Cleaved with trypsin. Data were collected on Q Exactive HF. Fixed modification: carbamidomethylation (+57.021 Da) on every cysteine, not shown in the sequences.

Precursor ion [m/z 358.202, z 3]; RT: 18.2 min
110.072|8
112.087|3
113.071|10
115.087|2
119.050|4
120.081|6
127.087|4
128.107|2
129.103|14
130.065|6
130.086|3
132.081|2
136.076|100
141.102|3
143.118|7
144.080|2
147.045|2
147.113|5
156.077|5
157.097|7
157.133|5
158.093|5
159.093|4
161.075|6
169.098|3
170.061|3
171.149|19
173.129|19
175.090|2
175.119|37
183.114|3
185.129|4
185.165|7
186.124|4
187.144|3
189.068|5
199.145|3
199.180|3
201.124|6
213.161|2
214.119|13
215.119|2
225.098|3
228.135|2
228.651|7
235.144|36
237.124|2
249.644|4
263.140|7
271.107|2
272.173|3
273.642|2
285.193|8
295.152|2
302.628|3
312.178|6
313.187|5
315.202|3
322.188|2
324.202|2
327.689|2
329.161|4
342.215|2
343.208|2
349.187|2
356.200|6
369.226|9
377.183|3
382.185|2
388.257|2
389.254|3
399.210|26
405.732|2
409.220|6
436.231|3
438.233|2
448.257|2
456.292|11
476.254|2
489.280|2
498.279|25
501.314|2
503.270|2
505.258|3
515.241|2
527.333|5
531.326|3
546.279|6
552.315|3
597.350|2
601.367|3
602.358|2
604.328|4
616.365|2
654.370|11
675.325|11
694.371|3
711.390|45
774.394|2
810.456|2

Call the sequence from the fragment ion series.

The 3+ precursor ion, m/z 358.202, has neutral mass 1071.584 Da.

The y-ion series, read from the C-terminus, with a start of 19.018 (water plus a proton):
y1 175.119: +156.101 = R
y2 312.178: +137.059 = H
y3 399.210: +87.032 = S
y4 498.279: +99.069 = V
y5 597.350: +99.071 = V
y6 654.370: +57.020 = G
y7 711.390: +57.020 = G
y8 810.456: +99.066 = V
How far from the last y ion to MH+? 262.14 = possibly V + Y

The b series is read from the N-terminus and starts from a proton (1.007):
b2 263.140: +262.133 = possibly V + Y
b ion 476.254: +213.114 = possibly G + R, or N + V

These singly charged ions give only part of the sequence: {262.133}VGGVVSHR.

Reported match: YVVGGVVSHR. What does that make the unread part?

262.133 Da is YV, whose residues add up to 262.132.
Its calculated mass is 1071.583 Da, and the precursor gives 1071.584.

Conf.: 99%
Interpreted peaks: 110.072 = imm. H; 112.087 = imm. R-NH3; 129.103 = internal VG-CO; 136.076 = imm. Y; 157.097 = internal VG; 158.093 = y1-NH3; 171.149 = internal VV-CO; 175.119 = y1; 199.145 = internal VV; 214.119 = internal VGG; 225.098 = internal SH; 235.144 = a2; 249.644 = y4²⁺; 263.140 = b2; 295.152 = y2-NH3; 312.178 = y2; 313.187 = internal VVGG; 327.689 = y6²⁺; 356.200 = y7²⁺; 382.185 = y3-NH3; 399.210 = y3; 405.732 = y8²⁺; 448.257 = a5; 476.254 = b5; 498.279 = y4; 597.350 = y5; 654.370 = y6; 694.371 = y7-NH3; 711.390 = y7; 810.456 = y8